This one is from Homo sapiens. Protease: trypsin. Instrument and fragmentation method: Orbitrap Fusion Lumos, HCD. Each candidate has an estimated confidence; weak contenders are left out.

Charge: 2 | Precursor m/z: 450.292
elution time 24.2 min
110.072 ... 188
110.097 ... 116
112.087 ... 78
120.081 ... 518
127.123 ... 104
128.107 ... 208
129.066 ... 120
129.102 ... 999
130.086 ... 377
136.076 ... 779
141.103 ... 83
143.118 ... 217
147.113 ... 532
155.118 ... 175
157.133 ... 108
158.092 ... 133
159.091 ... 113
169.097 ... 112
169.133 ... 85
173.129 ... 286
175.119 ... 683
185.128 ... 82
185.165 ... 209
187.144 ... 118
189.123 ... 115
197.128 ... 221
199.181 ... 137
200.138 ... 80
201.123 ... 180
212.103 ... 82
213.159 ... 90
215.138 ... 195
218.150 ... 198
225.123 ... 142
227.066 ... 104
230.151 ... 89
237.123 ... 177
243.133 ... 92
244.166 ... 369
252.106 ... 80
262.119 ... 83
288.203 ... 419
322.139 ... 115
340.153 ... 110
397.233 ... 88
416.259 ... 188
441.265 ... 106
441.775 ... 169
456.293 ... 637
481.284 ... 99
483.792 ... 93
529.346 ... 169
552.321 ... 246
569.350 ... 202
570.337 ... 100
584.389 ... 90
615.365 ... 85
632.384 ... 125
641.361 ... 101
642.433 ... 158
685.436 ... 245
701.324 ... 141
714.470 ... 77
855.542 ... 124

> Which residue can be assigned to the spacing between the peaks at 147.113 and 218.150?
Gap of 71.037 observed, consistent with residue mass 71.037 for alanine (A).

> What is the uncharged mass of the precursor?
Evaluating 2 × (m/z − 1.00728) gives 898.569 Da.

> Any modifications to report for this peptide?
Yes. To be listed: an acetaldehyde adduct on the N-terminus.

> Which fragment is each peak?
127.123  a1
129.102  y1-H2O
130.086  y1-NH3
147.113  y1
155.118  b1
200.138  y2-H2O
201.123  y2-NH3
218.150  y2
441.775  prec-NH3^2
481.284  b4-NH3
552.321  b5-NH3
569.350  b5
615.365  y6-NH3
632.384  y6

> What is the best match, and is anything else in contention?
#1 [+26.0157]-KLMVALAK - 85%
#2 something else - 15%

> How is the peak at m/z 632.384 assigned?
m/z 632.384, ion y6, the last 6 residues (MVALAK), charge 1+.

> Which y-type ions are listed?
y1, y2 and y6.

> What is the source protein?
Annexin A2 (ANXA2, P07355), residues 169 to 176; it is shared, with other genes numbering 1.